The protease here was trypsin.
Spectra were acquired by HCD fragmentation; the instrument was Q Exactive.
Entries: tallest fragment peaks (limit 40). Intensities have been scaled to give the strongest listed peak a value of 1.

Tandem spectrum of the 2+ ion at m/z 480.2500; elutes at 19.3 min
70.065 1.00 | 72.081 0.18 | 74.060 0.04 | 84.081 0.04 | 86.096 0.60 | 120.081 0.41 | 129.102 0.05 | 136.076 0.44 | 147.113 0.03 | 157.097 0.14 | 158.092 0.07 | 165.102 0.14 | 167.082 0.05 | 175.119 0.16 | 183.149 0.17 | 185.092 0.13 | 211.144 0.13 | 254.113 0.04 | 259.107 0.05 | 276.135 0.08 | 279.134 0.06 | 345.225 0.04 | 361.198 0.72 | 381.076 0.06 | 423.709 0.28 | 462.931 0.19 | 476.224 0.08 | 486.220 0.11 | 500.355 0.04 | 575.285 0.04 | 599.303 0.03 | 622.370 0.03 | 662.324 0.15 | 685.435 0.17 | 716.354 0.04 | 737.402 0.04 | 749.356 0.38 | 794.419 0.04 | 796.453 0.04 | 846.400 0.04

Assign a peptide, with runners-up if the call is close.
LPSSVDWR 99%

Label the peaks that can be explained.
[(70.065, "P immonium"), (72.081, "V immonium"), (86.096, "L/I immonium"), (157.097, "int PS-CO"), (158.092, "y1-NH3"), (167.082, "int PS-H2O"), (175.119, "y1"), (183.149, "a2"), (185.092, "int PS"), (211.144, "b2"), (361.198, "y2"), (423.709, "y7++"), (476.224, "y3"), (486.220, "int PSSVD"), (599.303, "b6"), (662.324, "y5"), (749.356, "y6")]

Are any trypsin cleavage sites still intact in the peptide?
No site was missed.